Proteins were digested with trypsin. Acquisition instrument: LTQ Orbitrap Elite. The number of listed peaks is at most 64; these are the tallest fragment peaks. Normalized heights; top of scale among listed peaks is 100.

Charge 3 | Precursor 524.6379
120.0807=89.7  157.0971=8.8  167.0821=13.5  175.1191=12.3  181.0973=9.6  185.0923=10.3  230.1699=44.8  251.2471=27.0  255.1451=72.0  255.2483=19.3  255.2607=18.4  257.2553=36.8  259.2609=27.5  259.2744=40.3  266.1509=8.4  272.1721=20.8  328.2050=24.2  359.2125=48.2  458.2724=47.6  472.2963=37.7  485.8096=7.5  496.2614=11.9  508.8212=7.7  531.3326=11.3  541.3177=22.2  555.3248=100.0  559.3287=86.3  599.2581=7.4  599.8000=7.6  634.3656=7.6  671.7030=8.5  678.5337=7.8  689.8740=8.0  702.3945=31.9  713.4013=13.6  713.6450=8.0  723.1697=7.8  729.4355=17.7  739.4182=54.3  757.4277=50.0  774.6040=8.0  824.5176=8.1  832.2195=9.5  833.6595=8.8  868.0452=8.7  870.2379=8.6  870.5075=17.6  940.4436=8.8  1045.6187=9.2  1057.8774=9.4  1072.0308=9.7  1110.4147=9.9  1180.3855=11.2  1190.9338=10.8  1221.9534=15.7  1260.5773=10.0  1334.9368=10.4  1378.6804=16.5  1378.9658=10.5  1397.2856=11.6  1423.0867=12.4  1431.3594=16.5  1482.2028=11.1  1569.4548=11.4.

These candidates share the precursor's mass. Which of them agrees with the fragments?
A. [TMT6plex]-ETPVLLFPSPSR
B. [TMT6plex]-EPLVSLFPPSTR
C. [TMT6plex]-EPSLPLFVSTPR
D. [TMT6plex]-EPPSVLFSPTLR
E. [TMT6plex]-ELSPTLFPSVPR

Candidate E: [TMT6plex]-ELSPTLFPSVPR.

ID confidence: 99%
Marked peaks: 120.0807 [Imm-F] | 157.0971 [internal SP-28] | 167.0821 [internal SP-18] | 175.1191 [y_1] | 185.0923 [internal SP] | 230.1699 [whole tag] | 255.1451 [y_2-17] | 272.1721 [y_2] | 359.2125 [b_1] | 458.2724 [y_4] | 472.2963 [b_2] | 531.3326 [a_3] | 541.3177 [b_3-18] | 555.3248 [y_5] | 559.3287 [b_3] | 702.3945 [y_6] | 729.4355 [a_5] | 739.4182 [b_5-18] | 757.4277 [b_5] | 870.5075 [b_6]